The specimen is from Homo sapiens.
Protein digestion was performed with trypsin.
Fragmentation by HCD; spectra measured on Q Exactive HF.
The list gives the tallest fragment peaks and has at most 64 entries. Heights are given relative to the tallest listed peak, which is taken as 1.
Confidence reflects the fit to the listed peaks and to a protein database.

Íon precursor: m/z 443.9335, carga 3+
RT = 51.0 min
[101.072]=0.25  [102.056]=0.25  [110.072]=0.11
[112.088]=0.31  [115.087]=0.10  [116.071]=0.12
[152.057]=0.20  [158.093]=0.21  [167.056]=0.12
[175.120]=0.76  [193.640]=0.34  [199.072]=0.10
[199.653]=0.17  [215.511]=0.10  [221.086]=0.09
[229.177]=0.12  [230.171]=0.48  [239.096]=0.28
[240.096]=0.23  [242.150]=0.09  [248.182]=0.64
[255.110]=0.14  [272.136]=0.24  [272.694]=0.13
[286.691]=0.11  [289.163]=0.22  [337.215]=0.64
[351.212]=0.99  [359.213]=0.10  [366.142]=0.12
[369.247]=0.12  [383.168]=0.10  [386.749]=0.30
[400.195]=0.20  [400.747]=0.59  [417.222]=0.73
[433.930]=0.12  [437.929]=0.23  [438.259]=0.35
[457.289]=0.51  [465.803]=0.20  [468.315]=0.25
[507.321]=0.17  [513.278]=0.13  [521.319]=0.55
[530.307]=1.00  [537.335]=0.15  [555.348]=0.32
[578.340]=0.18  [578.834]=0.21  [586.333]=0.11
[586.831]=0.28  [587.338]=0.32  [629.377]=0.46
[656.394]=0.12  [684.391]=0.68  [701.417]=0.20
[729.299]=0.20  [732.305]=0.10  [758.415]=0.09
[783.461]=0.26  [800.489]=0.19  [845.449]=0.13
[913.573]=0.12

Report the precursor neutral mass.
1328.779 Da, where the mass equals 3 times (m/z − 1.00728).

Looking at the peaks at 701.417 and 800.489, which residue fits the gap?
Here the gap is 99.072, a match for valine (V) with its residue mass of 99.068.

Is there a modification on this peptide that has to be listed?
Yes, the peptide carries a TMT 6/10/11-plex tag on the N-terminus.

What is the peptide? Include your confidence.
[TMT6plex]-RVSEVLQNR
Estimated confidence: firm, 99%
Competing matches: nothing close

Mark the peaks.
101.072 is immonium Q | 102.056 is immonium E | 112.088 is immonium R-NH3 | 158.093 is y1-NH3 | 175.120 is y1 | 193.640 is b1++ | 230.171 is tag ion | 242.150 is int. LQ | 272.136 is y2-NH3 | 286.691 is b3++ | 289.163 is y2 | 351.212 is b4++ | 400.195 is y3-NH3 | 400.747 is b5++ | 417.222 is y3 | 437.929 is p-H2O+++ | 438.259 is p-NH3+++ | 457.289 is b6++ | 468.315 is b2-NH3 | 513.278 is y4-NH3 | 521.319 is b7++ | 530.307 is y4 | 555.348 is b3-NH3 | 578.340 is b8++ | 629.377 is y5 | 684.391 is b4-NH3 | 701.417 is b4 | 758.415 is y6 | 783.461 is b5-NH3 | 800.489 is b5 | 845.449 is y7 | 913.573 is b6

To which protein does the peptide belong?
Ectonucleoside triphosphate diphosphohydrolase 6 (ENTPD6, O75354), residues 359 to 367.

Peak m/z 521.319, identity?
m/z 521.319 is assigned as b7++, that is, the first 7 residues (RVSEVLQ), charge 2+.

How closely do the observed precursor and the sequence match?
A theoretical m/z of 443.9315 puts the error at +4.5 ppm.